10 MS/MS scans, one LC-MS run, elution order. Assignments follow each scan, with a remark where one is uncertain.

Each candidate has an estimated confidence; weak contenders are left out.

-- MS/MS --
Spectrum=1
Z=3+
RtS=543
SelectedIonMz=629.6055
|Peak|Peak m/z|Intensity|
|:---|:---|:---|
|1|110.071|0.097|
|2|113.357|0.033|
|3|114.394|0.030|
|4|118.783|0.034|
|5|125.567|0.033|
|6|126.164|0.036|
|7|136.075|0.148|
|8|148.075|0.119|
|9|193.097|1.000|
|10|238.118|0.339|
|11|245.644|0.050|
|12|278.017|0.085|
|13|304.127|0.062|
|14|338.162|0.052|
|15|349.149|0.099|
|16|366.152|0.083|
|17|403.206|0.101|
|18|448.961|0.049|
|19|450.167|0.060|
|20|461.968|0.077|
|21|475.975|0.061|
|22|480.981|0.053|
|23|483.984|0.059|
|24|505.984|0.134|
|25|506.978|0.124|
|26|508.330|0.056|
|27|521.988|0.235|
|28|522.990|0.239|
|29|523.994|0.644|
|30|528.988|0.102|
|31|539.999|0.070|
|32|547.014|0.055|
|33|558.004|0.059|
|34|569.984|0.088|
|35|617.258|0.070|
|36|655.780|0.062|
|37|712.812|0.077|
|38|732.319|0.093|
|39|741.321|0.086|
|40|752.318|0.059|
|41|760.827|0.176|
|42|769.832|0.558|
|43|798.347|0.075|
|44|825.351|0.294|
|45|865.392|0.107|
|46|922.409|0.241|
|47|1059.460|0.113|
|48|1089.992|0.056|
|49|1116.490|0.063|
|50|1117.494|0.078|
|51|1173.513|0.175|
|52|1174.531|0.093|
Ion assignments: 403.206: y5, 865.392: y10, 922.409: y11 +G, 1059.460: y12 +H, 1116.490: y13 +G, 1173.513: y14 +G, 655.780: y15++ +H, 712.812: y17++ +GG, 741.321: y18++ +G, 769.832: y19++ +G, 349.149: b2 +(cam)-YQ, 825.351: y20-NH3++, 193.097: a1, 110.071: immonium H, 136.075: immonium Y, 1117.494: y13 13C
Assignment: (cam)-YQGGGGHGGHGGGGYQGGGGR
Confidence in the match: 65%
Next best: none of these, 35%
Precursor neutral mass: 1885.795 Da

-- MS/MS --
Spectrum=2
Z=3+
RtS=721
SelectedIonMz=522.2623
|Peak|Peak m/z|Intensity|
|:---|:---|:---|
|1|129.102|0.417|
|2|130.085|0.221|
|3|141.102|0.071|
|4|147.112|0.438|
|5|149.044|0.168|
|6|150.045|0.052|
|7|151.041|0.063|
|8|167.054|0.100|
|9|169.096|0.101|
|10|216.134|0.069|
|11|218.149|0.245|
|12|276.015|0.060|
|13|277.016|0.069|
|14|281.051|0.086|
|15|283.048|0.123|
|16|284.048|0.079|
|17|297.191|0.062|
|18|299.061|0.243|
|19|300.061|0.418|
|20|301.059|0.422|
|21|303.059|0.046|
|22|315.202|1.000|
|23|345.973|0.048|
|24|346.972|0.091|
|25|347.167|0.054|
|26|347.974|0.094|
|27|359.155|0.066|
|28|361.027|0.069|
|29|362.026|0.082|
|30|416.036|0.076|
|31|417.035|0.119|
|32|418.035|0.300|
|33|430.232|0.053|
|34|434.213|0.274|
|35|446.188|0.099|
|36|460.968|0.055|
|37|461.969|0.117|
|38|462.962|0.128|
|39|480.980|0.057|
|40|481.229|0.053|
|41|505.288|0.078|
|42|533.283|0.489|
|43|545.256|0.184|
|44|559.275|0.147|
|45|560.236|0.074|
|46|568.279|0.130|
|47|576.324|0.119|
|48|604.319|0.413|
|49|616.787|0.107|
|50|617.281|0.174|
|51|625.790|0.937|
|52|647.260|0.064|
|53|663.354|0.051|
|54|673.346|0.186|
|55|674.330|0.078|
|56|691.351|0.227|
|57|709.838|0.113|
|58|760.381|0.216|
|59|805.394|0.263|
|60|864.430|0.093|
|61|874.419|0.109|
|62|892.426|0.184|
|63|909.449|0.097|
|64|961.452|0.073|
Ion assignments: 147.112: y1 +K, 218.149: y2 +A, 315.202: y3 +P, 430.232: y4 +D, 545.256: y5 +D, 673.346: y6 +K, 760.381: y7 +S, 874.419: y8 +N, 961.452: y9 +S, 481.229: y9++, 434.213: b3 +(cam)-RGY, 533.283: b4 +V, 604.319: b5 +A, 691.351: b6 +S, 805.394: b7 +N, 892.426: b8 +S, 568.279: b10++ +KD, 625.790: b11++ +D, 709.838: b13++ +PA, 129.102: y1-H2O, 130.085: y1-NH3, 297.191: y3-H2O, 559.275: b10-H2O++, 616.787: b11-H2O++, 617.281: b11-NH3++, 505.288: a4, 576.324: a5, 663.354: a6, 864.430: a8, 141.102: int. PA-CO, 169.096: int. PA, 216.134: int. SK, 359.155: int. KDD, 446.188: int. SKDD
Assignment: (cam)-RGYVASNSKDDPAK
Confidence in the match: 65%
Next best: none of these, 35%
Precursor neutral mass: 1563.765 Da

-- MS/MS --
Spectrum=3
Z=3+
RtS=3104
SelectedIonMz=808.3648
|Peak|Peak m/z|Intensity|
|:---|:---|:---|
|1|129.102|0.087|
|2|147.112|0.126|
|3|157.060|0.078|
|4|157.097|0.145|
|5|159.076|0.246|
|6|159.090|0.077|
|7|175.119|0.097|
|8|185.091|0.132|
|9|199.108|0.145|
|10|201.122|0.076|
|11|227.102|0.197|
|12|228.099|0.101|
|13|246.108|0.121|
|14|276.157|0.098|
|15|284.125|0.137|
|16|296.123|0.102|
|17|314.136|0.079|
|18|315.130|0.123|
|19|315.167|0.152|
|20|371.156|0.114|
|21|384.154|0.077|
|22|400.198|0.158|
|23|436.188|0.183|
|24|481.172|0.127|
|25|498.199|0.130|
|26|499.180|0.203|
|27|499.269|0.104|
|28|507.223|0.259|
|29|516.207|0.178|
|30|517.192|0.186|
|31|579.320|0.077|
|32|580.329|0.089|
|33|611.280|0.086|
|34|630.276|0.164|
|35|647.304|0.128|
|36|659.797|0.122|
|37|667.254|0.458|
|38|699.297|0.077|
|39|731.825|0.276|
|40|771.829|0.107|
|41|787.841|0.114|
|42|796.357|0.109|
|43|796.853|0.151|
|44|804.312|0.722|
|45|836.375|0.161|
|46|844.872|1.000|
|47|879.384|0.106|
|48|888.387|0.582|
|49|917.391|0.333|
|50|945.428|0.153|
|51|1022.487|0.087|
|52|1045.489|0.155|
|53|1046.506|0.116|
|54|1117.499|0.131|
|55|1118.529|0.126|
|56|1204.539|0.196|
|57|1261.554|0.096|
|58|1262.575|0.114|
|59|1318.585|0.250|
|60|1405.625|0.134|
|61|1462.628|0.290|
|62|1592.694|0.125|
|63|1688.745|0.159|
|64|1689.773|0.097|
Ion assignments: 147.112: y1 +K, 276.157: y2 +E, 436.188: y3 +C(cam), 507.223: y4 +A, 667.254: y5 +C(cam), 804.312: y6 +H, 917.391: y7 +L, 1117.499: y9 +SL, 1204.539: y10 +S, 1261.554: y11 +G, 1318.585: y12 +G, 659.797: y12++, 1405.625: y13 +S, 1462.628: y14 +G, 731.825: y14++, 796.357: y15++ +E, 1688.745: y16 +P, 844.872: y16++, 888.387: y17++ +S, 159.076: b2 +TG, 246.108: b3 +S, 647.304: b7, 129.102: y1-H2O, 787.841: y15-NH3++, 836.375: y16-NH3++, 879.384: y17-H2O++, 228.099: b3-H2O, 315.130: b4-H2O, 516.207: b6-H2O, 517.192: b6-NH3, 630.276: b7-NH3, 157.097: int. SP-CO, 185.091: int. SP, 199.108: int. PE-CO, 201.122: int. IS, 227.102: int. PE, 284.125: int. PEG, 296.123: int. SPE-H2O, 314.136: int. SPE, 315.167: int. SNI, 371.156: int. SPEG, 796.853: y15++ 13C
Assignment: TGSSSNISPEGSGGSSLLHC(cam)AC(cam)EK via the M+1 peak
Confidence in the match: 90%
Matched intensity: 78%
Precursor neutral mass: 2422.073 Da (M+1 peak)

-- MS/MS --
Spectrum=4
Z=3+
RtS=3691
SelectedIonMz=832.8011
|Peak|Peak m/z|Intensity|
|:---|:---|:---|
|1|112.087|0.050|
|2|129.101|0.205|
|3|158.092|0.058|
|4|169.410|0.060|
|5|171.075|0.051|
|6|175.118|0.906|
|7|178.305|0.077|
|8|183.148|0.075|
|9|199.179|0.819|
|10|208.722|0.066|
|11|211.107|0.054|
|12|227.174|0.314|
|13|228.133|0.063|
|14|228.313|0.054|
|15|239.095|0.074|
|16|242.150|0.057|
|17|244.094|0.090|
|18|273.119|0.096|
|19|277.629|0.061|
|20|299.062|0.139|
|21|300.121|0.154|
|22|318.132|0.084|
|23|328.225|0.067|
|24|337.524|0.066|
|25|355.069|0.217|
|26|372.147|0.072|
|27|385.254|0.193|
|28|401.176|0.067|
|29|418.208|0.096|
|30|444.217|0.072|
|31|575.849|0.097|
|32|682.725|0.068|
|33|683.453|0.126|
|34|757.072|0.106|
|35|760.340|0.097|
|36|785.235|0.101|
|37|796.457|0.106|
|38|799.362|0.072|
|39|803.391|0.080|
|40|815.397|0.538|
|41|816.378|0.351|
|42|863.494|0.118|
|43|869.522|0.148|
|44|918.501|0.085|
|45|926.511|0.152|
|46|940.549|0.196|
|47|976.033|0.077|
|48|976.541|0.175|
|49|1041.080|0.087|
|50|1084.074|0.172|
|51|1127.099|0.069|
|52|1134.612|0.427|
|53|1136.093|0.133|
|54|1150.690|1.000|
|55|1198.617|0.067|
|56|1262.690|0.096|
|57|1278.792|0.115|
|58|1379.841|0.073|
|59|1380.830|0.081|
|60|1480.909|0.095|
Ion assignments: 175.118: y1 +R, 385.254: y3 +PI, 683.453: y6 +GLK, 869.522: y8 +GE, 940.549: y9 +A, 1150.690: y11 +PI, 575.849: y11++, 1278.792: y12 +K, 1379.841: y13 +T, 1480.909: y14 +T, 926.511: y17++ +QDQ, 976.033: y18++ +V, 1084.074: y20++ +SE, 1134.612: y21++ +T, 227.174: b2 +LI, 328.225: b3 +T, 158.092: y1-NH3, 796.457: y15-NH3++, 1198.617: b11-H2O, 199.179: a2, 228.133: int. VQ, 242.150: int. IAG, 244.094: int. QD, 372.147: int. QDQ, 112.087: immonium R-NH3, 976.541: y18++ 13C
Assignment: LITSEVQDQTTKPIAGEGLKPIR via the M+2 peak
Confidence in the match: 99%
Matched intensity: 60%
Precursor neutral mass: 2495.381 Da (M+2 peak)

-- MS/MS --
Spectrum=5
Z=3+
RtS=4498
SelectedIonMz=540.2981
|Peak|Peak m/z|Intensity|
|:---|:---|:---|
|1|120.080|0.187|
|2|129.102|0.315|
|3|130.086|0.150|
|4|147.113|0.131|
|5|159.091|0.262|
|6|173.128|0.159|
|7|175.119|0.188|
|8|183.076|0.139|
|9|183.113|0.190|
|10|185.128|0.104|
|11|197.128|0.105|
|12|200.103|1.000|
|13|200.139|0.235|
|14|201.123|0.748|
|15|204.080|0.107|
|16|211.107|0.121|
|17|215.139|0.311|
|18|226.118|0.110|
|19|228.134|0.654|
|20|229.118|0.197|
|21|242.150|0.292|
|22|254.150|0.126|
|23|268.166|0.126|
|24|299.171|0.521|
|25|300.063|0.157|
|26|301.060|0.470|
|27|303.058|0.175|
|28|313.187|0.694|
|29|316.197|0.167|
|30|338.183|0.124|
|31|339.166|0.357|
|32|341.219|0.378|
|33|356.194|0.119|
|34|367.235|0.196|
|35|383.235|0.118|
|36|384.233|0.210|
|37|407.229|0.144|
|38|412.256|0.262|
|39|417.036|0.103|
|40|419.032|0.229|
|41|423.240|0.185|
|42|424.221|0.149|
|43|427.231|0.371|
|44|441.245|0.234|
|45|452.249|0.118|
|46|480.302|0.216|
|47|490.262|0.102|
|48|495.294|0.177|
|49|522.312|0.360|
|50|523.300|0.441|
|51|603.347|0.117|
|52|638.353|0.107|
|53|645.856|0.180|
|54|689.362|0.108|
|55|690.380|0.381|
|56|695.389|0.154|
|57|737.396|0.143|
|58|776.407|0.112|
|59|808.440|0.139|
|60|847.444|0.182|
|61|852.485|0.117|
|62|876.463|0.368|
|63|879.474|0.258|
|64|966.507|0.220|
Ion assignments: 147.113: y1 +K, 645.856: y10++, 695.389: y11++ +V, 229.118: b2 +DL, 129.102: y1-H2O, 130.086: y1-NH3, 211.107: b2-H2O, 201.123: a2, 120.080: immonium F, 159.091: immonium W
Assignment: DLVDKWSRPIFNK via the M+1 peak
Confidence in the match: 40%
Next best: none of these, 60%
Precursor neutral mass: 1617.872 Da (M+1 peak)

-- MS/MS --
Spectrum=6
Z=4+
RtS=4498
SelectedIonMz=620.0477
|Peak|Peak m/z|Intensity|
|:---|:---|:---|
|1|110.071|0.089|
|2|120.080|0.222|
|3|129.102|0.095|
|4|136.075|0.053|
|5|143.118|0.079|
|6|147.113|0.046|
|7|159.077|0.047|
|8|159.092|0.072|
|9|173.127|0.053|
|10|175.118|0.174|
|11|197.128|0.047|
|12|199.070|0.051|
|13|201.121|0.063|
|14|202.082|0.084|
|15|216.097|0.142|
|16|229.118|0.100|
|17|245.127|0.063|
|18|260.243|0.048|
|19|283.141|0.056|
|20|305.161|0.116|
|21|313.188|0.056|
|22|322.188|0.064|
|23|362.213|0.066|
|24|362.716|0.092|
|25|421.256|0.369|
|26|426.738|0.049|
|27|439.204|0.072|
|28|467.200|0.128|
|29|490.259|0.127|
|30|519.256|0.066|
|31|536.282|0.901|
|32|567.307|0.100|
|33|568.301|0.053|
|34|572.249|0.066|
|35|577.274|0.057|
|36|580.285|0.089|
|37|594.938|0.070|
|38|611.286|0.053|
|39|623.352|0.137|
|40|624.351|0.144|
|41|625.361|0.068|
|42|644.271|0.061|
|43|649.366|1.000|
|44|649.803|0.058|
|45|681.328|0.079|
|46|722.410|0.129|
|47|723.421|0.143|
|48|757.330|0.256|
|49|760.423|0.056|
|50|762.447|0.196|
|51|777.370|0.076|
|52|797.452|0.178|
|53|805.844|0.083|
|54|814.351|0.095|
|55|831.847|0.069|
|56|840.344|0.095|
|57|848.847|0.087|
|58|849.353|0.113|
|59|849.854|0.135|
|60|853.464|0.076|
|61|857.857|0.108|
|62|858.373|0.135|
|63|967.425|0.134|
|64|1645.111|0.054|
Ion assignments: 175.118: y1 +R, 322.188: y2 +F, 421.256: y3 +V, 536.282: y4 +D, 649.366: y5 +I, 762.447: y6 +L, 216.097: b2 +SQ, 467.200: b4 +NH, 580.285: b5 +L, 681.328: b6 +T, 967.425: b9 +NGD, 757.330: b14++, 814.351: b15++ +N, 857.857: b16++ +S, 572.249: b16+++, 305.161: y2-NH3, 519.256: y4-NH3, 199.070: b2-NH3, 777.370: b7-H2O, 805.844: b15-NH3++, 849.353: b16-NH3++, 439.204: a4, 173.127: int. SL-CO, 201.121: int. SL, 202.082: int. NS, 229.118: int. ID, 110.071: immonium H, 120.080: immonium F, 849.854: b16-NH3++ 13C
Assignment: SQNHLTNGDKTDSDNSLIDVFR via the M+1 peak
Confidence in the match: 99%
Matched intensity: 65%
Precursor neutral mass: 2476.162 Da (M+1 peak)

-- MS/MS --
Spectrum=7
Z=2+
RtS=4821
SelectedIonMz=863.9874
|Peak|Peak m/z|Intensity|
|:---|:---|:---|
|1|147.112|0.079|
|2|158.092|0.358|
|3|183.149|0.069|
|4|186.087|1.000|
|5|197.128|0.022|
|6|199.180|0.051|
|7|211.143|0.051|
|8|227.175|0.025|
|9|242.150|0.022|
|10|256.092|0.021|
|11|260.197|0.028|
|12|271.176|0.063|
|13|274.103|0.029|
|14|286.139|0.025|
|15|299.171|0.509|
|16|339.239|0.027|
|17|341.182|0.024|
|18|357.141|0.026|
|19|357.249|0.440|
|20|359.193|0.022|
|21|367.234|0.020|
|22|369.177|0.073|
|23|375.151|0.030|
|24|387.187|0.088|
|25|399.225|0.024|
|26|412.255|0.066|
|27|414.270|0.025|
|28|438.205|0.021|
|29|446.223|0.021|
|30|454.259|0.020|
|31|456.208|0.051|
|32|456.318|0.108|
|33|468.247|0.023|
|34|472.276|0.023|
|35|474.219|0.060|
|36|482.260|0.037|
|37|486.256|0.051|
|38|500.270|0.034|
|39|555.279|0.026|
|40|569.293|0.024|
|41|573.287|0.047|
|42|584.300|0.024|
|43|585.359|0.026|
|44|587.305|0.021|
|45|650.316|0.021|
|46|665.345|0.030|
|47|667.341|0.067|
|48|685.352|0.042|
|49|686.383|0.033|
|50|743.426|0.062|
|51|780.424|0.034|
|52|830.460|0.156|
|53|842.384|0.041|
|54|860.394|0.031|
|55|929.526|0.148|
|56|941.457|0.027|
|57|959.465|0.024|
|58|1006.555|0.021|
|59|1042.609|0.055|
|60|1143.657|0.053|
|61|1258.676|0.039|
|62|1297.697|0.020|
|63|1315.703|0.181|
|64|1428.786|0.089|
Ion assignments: 147.112: y1 +K, 260.197: y2 +I, 357.249: y3 +P, 456.318: y4 +V, 585.359: y5 +E, 743.426: y7 +GT, 830.460: y8 +S, 929.526: y9 +V, 1042.609: y10 +I, 1143.657: y11 +T, 1258.676: y12 +D, 1315.703: y13 +G, 1428.786: y14 +I, 186.087: b2 +(cam)-GA, 299.171: b3 +I, 412.255: b4 +I, 584.300: b6 +GD, 685.352: b7 +T, 339.239: y3-H2O, 1297.697: y13-H2O, 667.341: b7-H2O, 780.424: b8-H2O, 158.092: a2, 271.176: a3, 183.149: int. PI-CO, 197.128: int. VP, 199.180: int. II-CO, 211.143: int. PI, 227.175: int. II, 256.092: int. GDT-H2O, 274.103: int. GDT, 286.139: int. IGD, 375.151: int. SGTE, 387.187: int. IGDT, 399.225: int. IIGD
Assignment: (cam)-GAIIGDTIVSGTEVPIK
Confidence in the match: 40%
Next best: none of these, 60%
Precursor neutral mass: 1725.960 Da

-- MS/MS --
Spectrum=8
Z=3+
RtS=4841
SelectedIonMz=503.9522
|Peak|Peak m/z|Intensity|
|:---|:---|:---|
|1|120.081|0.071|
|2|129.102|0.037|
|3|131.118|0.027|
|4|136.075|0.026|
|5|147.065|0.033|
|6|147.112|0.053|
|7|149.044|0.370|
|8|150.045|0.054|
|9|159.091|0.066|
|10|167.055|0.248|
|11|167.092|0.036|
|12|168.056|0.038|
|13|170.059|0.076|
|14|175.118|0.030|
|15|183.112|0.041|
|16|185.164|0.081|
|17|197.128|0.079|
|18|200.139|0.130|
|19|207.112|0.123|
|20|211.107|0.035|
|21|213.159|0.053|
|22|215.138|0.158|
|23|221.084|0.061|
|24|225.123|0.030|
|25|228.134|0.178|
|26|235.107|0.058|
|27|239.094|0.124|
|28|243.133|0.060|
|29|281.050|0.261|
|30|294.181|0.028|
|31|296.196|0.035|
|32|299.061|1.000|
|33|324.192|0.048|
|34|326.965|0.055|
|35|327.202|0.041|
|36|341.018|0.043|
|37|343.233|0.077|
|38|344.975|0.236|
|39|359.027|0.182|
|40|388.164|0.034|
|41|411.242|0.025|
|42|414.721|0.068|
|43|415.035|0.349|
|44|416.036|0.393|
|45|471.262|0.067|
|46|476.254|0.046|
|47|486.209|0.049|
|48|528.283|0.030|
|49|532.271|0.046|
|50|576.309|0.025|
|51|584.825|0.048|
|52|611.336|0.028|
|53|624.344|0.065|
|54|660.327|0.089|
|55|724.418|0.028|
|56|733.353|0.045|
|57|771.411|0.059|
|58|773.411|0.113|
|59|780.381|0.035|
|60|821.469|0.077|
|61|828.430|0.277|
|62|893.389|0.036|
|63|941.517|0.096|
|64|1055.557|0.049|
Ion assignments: 147.112: y1 +K, 343.233: y3 +PV, 624.344: y5 +SH(cam), 771.411: y6 +F, 828.430: y7 +G, 414.721: y7++, 941.517: y8 +L, 471.262: y8++, 1055.557: y9 +N, 528.283: y9++, 584.825: y10++ +L, 243.133: b2 +EL, 129.102: y1-H2O, 576.309: y10-NH3++, 225.123: b2-H2O, 324.192: b3-H2O, 215.138: a2, 120.081: immonium F
Assignment: ELVLNLGFSH(cam)PVK
Confidence in the match: 75%
Next best: none of these, 25%
Precursor neutral mass: 1508.835 Da

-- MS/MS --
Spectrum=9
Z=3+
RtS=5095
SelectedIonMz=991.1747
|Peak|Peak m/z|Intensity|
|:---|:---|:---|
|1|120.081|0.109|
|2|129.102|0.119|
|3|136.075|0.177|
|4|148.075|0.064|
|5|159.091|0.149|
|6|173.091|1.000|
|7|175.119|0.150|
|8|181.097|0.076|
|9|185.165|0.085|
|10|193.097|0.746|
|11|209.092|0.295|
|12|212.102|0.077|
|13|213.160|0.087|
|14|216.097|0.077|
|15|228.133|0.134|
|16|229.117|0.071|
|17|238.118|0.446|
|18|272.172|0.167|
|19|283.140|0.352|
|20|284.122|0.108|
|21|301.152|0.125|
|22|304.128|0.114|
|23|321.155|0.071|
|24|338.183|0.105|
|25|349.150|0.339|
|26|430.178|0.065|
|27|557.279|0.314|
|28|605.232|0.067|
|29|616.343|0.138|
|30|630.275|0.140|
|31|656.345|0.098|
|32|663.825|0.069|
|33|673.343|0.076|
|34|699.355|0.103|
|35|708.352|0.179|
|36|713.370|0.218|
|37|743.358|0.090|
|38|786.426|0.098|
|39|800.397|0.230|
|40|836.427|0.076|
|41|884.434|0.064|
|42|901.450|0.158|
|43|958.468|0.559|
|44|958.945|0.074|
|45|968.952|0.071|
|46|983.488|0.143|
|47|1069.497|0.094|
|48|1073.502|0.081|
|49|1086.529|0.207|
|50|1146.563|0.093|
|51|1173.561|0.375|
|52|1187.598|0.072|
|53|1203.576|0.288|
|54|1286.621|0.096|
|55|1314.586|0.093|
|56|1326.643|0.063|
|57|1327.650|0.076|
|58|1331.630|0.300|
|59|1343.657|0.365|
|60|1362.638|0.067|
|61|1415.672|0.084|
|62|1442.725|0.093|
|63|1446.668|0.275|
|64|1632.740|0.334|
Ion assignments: 175.119: y1 +R, 272.172: y2 +P, 557.279: y5 +GNN, 656.345: y6 +V, 713.370: y7 +G, 800.397: y8 +S, 901.450: y9 +T, 1086.529: y11 +QG, 1173.561: y12 +S, 1286.621: y13 +L, 1343.657: y14 +G, 1442.725: y15 +V, 229.117: b2 +ID, 630.275: b6, 743.358: b7 +I, 958.468: b9 +SK, 1073.502: b10 +D, 708.352: b14++, 884.434: y9-NH3, 1069.497: y11-NH3, 1326.643: b13-H2O, 1327.650: b13-NH3, 663.825: b13-H2O++, 699.355: b14-H2O++, 301.152: int. KDG
Assignment: IDQSGEISKDGLTALVGLSQGTSGVGNNPR via the M+1 peak
Confidence in the match: 99%
Matched intensity: 37%
Precursor neutral mass: 2970.502 Da (M+1 peak)

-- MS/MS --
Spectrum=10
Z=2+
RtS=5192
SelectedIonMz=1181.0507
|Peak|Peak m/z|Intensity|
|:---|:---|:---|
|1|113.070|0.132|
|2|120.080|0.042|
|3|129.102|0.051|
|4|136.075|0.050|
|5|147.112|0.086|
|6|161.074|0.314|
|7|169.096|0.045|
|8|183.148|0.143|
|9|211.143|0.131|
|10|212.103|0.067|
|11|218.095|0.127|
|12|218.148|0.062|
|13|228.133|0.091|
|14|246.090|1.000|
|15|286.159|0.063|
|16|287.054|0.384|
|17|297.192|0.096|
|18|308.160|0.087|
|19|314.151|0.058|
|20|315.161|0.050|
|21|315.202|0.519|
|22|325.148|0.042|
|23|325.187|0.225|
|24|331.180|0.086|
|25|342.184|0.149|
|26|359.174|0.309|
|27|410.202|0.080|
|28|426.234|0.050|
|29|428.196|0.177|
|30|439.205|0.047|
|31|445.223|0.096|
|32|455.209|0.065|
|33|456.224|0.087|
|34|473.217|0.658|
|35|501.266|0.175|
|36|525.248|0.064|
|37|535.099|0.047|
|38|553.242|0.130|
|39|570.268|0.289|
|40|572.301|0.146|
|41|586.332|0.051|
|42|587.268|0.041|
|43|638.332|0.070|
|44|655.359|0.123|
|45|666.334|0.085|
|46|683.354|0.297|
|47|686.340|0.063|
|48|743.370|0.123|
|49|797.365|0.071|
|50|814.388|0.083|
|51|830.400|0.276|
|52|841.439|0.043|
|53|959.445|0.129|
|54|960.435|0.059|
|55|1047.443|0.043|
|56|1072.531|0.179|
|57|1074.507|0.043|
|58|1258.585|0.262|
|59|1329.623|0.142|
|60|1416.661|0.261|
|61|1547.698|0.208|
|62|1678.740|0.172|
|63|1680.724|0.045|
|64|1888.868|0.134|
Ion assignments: 147.112: y1 +K, 218.148: y2 +A, 315.202: y3 +P, 501.266: y5 +GE, 572.301: y6 +A, 686.340: y7 +N, 743.370: y8 +G, 830.400: y9 +S, 959.445: y10 +E, 1072.531: y11 +L, 1258.585: y13 +GE, 1329.623: y14 +A, 1416.661: y15 +S, 1547.698: y16 +M, 1678.740: y17 +M, 1888.868: y19 +PI, 246.090: b2 +(cam)-MG, 359.174: b3 +I, 473.217: b4 +N, 570.268: b5 +P, 683.354: b6 +I, 814.388: b7 +M, 129.102: y1-H2O, 297.192: y3-H2O, 426.234: y4-H2O, 455.209: b4-H2O, 553.242: b5-NH3, 666.334: b6-NH3, 797.365: b7-NH3, 161.074: a1, 218.095: a2, 331.180: a3, 445.223: a4, 655.359: a6, 169.096: int. PA, 183.148: int. PI-CO, 211.143: int. PI, 212.103: int. NP, 228.133: int. IN, 325.187: int. INP, 342.184: int. PIM, 456.224: int. NPIM
Assignment: (cam)-MGINPIMMSAGELESGNAGEPAK
Confidence in the match: 35%
Next best: M(cam)GINPIMMSAGELESGNAGEPAK, 35%; none of these, 30%
Localization is not certain.
Precursor neutral mass: 2360.087 Da

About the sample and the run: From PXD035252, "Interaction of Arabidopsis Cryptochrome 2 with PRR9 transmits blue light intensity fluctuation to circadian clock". The sample is from Arabidopsis thaliana. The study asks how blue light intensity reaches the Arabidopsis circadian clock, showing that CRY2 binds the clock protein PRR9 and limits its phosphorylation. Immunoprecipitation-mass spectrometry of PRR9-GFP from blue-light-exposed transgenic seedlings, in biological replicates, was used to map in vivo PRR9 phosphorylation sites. Two-week-old PRR9:PRR9-GFP seedlings, 5 h blue light; GFP-Trap immunoprecipitation, on-bead trypsin digestion; 20 cm EASY-Spray C18 nanoLC, 75 min gradient; Orbitrap Fusion Lumos DDA with HCD; Proteome Discoverer 2.4 with phosphorylation as variable modification. The sample: genotype: PRR9:PRR9-GFP transgenic; material: seedlings; treatment: blue light 40 µmol m-2 s-1; time: 5 h blue light from ZT0 (ZT5); medium: MS medium with 3% sucrose; extract: GFP-Trap immunoprecipitation of PRR9-GFP, on-bead trypsin digest. Proteins were cut into peptides with trypsin. Data were collected with HCD fragmentation on Orbitrap Fusion Lumos.